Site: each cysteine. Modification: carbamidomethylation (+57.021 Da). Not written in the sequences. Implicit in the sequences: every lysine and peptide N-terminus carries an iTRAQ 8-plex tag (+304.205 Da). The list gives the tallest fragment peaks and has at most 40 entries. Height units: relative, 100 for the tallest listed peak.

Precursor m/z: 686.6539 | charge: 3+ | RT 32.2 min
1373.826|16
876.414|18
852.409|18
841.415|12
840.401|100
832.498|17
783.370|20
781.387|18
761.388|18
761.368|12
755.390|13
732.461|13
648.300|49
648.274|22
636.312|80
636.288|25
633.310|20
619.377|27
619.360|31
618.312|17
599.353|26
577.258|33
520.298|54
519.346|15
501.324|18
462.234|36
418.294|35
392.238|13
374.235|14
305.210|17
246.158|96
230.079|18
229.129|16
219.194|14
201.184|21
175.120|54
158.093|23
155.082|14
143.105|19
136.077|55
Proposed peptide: SEDFGLNDDLADTDAR
Posterior probability: 0.99
Other contenders: n/a
Modified residues: only the fixed ones
Calculated monoisotopic mass: 2056.9492 Da
Matched intensity: 53%
Backbone bonds with an ion: 11 of 15
Observed mass: 2056.940 Da
Ions assigned: b5 = 840.40, y2 = 246.16, b3 = 636.31, y1 = 175.12, y6 = 648.30, y4 = 462.23, y5 = 577.26, y1-NH3 = 158.09, b4 = 783.37, y7 = 761.39, internal ND = 230.08, y8 = 876.41, b3-H2O = 618.31, y2-NH3 = 229.13, b1 = 392.24, a4 = 755.39

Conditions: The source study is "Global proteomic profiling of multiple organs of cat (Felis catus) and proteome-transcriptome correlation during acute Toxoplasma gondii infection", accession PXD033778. Species of origin: Felis catus. Sample conditions: time: 7 days post-infection. Protease: trypsin. Spectra were acquired on TripleTOF 5600.